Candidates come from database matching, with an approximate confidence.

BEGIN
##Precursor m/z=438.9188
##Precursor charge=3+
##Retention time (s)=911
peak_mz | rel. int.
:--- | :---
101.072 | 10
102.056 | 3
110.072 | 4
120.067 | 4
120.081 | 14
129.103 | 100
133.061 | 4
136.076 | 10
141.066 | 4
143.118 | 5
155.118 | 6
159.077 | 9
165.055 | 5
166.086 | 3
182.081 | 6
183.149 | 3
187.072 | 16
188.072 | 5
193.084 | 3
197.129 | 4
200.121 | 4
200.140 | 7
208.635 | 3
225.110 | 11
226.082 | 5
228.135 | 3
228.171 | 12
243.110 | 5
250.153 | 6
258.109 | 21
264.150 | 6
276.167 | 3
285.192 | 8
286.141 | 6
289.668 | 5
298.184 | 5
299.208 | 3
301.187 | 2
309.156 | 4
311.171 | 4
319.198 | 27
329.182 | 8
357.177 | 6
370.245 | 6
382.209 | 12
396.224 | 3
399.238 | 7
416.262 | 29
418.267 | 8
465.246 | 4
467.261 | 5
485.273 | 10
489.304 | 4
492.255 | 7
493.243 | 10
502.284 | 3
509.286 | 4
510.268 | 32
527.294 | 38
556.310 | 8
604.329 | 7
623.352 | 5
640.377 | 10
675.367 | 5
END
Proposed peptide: KGVNQLADAVKAT (very strong)
PTMs: none; Precursor error: +3.2 ppm; Protein match: Chaperonin GroEL (groEL, A0A0K2G9S5); Protein's organism: Nitrospira moscoviensis; Specificity: one end was not made by the enzyme; Order not shown by the fragments: K1-V3, K11-A12
Explained peaks: 527.294 is b5, 510.268 is b5-17, 319.198 is y3, 258.109 is internal-ADA, 382.209 is b4-17, 101.072 is imm(Q), 640.377 is b6, 285.192 is b3, 556.310 is y11-18^2, 418.267 is y4, 329.182 is y7-18^2, 399.238 is b4, 604.329 is y6, 370.245 is internal-AVKA, 286.141 is internal-DAV, 357.177 is internal-ADAV, 264.150 is b5^2, 623.352 is b6-17, 675.367 is y7, 489.304 is y5, 200.121 is b4^2, 120.067 is y1, 509.286 is b5-18, 299.208 is internal-AVK, 102.056 is y1-18, 301.187 is y3-18

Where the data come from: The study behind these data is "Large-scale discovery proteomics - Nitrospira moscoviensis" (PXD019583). Biological source: Nitrospira moscoviensis. enzyme=chymotrypsin. These spectra were measured on Q Exactive.